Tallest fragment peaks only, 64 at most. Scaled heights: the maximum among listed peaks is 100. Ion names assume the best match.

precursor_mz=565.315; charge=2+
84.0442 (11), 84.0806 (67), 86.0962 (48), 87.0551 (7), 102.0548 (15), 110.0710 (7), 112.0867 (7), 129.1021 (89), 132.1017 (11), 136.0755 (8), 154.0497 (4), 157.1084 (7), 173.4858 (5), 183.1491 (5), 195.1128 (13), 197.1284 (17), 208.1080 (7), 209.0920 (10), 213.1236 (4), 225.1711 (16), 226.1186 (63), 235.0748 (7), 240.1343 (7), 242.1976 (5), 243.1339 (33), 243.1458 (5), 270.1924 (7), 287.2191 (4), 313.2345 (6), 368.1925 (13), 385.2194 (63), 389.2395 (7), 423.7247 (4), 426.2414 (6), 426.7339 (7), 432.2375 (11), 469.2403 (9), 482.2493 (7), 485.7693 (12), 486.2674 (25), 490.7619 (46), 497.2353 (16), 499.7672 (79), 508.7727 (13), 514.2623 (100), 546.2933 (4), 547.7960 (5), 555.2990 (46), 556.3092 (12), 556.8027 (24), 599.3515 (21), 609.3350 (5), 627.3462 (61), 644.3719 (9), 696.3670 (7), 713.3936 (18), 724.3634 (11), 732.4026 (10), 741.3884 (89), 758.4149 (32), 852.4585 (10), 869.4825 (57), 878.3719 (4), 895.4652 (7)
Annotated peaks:
ion	m/z
y1 +L	132.1017
y3 +KE	389.2395
b2 +RI	270.1924
b3 +D	385.2194
b4 +E	514.2623
b5 +I	627.3462
b6 +N	741.3884
b7 +K	869.4825
b8++ +E	499.7672
y2-H2O	243.1339
b3-NH3	368.1925
b4-NH3	497.2353
b5-H2O	609.3350
b6-NH3	724.3634
b7-NH3	852.4585
b7-H2O++	426.2414
b7-NH3++	426.7339
b8-H2O++	490.7619
a2	242.1976
a4	486.2674
a5	599.3515
a6	713.3936
precursor-H2O++	556.3092
precursor-NH3++	556.8027
NK internal	243.1458
imm. E-H2O	84.0442
imm. K-NH3	84.0806
imm. L/I	86.0962
imm. N	87.0551
imm. E	102.0548
imm. R-NH3	112.0867
Interpretation: RIDEINKEL 99%
Modified residues: none; Share of listed intensity explained: 66%; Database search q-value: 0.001; Protein: Structural maintenance of chromosomes protein 1A (SMC1A, Q14683); Protein positions: 469-477; Taxon: Homo sapiens; Measured neutral mass: 1128.615 Da; Residues the ladder does not order: R1-I2

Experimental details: Sample origin: Homo sapiens. Recorded for this sample: run type: fraction series; strain: SK-N-MC expressing HLA-A*02:01; material: cells; health: Ewing sarcoma; treatment: interferon gamma; dose: 100 IU/mL; time: 24 h; extract: HLA class I peptides (bb7.2 immunoprecipitation); fraction: 6. Keep in mind that nobody digested this sample with a protease before measuring it. Instrument: Orbitrap Fusion, HCD.